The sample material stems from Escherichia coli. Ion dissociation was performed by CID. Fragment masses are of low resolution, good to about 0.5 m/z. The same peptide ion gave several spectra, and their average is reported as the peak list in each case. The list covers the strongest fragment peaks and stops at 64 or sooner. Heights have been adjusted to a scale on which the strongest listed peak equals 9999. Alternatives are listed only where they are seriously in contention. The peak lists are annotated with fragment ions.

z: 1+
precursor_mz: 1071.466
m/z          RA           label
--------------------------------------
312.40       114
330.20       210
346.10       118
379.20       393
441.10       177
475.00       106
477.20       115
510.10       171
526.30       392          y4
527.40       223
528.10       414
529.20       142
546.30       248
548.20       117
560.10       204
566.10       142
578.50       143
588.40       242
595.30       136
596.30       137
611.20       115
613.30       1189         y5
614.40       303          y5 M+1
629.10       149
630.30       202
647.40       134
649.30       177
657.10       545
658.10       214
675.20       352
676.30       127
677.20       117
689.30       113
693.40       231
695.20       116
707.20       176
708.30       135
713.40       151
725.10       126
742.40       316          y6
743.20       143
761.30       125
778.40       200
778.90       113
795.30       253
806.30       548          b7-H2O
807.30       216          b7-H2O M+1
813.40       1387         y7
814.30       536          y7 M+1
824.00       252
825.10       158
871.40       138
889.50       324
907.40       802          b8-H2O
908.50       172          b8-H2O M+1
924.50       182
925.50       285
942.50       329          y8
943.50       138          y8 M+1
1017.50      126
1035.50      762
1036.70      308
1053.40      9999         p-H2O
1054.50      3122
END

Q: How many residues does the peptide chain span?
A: Peptide length = 9 residues.

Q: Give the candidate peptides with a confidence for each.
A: EEAESFMTK - near certain, 99%